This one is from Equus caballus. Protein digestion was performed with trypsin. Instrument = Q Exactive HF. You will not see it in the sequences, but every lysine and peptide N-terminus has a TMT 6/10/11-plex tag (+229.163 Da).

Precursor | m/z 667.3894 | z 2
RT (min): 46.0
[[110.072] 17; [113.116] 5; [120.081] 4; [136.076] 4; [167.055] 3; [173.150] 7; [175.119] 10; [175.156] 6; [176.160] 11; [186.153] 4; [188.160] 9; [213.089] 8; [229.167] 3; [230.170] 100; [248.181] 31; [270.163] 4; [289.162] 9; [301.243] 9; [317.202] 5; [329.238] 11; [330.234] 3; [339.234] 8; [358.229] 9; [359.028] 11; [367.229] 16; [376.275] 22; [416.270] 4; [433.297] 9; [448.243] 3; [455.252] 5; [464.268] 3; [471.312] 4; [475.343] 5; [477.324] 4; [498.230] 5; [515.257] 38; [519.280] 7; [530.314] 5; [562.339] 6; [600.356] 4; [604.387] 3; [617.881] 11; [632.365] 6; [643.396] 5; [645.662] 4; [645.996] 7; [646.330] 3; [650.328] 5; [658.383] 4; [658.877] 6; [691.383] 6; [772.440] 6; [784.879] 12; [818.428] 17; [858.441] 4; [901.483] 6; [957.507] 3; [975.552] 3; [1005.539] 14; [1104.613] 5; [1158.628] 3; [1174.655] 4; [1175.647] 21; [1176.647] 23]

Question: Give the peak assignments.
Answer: whole tag (230.17); a1 (301.24); b1 (329.24); y1 (376.28); b2 (416.27); y2 (433.30); b3 (530.31); y3 (562.34); b4 (643.40); precursor-H2O 2+ (658.38); precursor-NH3 2+ (658.88); y4 (691.38); b5 (772.44); b6 (901.48); y7 (1005.54)

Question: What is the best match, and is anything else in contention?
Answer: VSNLEEGK
P(correct): 0.90
Further peaks fit a co-eluting peptide: QLEEEVK/2 at m/z 666.89, with b2 (471.31); y2 (475.34); b3 (600.36); y3 (604.39); b5 (858.44); b6 (957.51); y6 (975.55)